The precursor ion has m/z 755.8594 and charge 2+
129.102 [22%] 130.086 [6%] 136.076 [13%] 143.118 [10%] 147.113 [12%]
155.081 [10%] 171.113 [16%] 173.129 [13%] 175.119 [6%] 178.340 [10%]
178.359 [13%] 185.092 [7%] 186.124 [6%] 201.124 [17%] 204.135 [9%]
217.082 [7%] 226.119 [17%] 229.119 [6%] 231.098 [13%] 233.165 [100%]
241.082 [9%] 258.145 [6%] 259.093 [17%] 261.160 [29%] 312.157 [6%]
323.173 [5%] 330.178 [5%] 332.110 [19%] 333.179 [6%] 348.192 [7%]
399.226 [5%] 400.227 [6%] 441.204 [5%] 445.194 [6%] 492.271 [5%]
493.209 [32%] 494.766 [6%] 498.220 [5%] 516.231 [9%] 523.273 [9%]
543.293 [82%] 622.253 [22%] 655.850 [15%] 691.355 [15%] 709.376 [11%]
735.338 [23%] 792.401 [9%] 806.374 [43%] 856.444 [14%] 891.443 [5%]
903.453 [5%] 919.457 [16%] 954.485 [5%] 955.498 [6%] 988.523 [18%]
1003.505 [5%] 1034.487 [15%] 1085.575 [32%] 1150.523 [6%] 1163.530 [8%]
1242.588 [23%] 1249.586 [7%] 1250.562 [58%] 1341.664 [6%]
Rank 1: FISEDIALEC(cam)EGK
Match confidence: high, 99%
Formula: C65H103N15O24S | Monoisotopic mass: 1509.7021 Da | Precursor error: +1.4 ppm | Share of listed intensity explained: 51% | Cleavages seen: 11 of 12 | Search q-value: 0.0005 | Species: Arabidopsis thaliana | Neutral mass: 1509.704 Da | Termini: one end was not made by the enzyme
Peaks accounted for: 129.102 is y1-H2O, 130.086 is y1-NH3, 147.113 is y1, 173.129 is internal IS-CO, 186.124 is y2-H2O, 201.124 is internal IS, 204.135 is y2, 217.082 is internal SE, 229.119 is internal DI, 233.165 is a2, 261.160 is b2, 330.178 is b3-H2O, 332.110 is internal SED, 333.179 is y3, 348.192 is b3, 445.194 is internal ISED, 493.209 is y4, 622.253 is y5, 735.338 is y6, 806.374 is y7, 919.457 is y8, 1034.487 is y9, 1163.530 is y10, 1250.562 is y11

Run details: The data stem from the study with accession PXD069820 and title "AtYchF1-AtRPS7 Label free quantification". The sample under study is from Arabidopsis thaliana. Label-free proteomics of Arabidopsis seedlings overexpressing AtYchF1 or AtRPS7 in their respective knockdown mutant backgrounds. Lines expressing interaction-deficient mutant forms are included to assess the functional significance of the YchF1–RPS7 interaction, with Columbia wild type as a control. Total protein from 11-day-old whole seedlings, chloroform-methanol precipitation, urea lysis, DTT/iodoacetamide, overnight tryptic digestion, C18 desalting; label-free LC-MS/MS on an Orbitrap Fusion Lumos. Recorded for this sample: material: whole seedlings; time: 11 days old. The digest was prepared with trypsin. Precursors were fragmented using HCD; instrument: Orbitrap Fusion Lumos.